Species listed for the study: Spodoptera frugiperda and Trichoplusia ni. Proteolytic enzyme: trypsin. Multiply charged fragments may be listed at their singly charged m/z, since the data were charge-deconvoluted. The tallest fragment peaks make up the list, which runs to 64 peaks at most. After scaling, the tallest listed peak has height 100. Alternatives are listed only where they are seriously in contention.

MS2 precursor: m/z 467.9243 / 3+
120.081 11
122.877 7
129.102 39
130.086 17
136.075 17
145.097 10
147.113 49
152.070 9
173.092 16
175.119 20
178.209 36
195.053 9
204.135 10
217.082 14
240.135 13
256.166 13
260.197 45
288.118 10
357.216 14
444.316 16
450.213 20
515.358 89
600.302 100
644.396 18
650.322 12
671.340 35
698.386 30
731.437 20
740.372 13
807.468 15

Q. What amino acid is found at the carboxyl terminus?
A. Residue: lysine (K).

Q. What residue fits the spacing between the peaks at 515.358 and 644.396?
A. The residue mass of glutamate (E) is 129.043, which matches the gap of 129.038.

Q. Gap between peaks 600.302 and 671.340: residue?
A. The spacing comes out at 71.038. That corresponds to alanine (A), residue mass 71.037.

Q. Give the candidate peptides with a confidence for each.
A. KEVAGDASEAALLK
Estimated probability: 99%
Could also be: n/a

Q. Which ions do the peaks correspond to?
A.
  129.102 y1-H2O
  130.086 y1-NH3
  147.113 y1
  217.082 SE internal
  240.135 b2-H2O
  256.166 AAL internal
  260.197 y2
  357.216 b3
  444.316 y4
  515.358 y5
  600.302 b6
  644.396 y6
  671.340 b7
  731.437 y7
  740.372 b8-H2O

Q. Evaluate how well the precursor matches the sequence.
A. Using the theoretical m/z of 467.9243, one obtains an error of 0.0 ppm.

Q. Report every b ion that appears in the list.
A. b3, b6 and b7.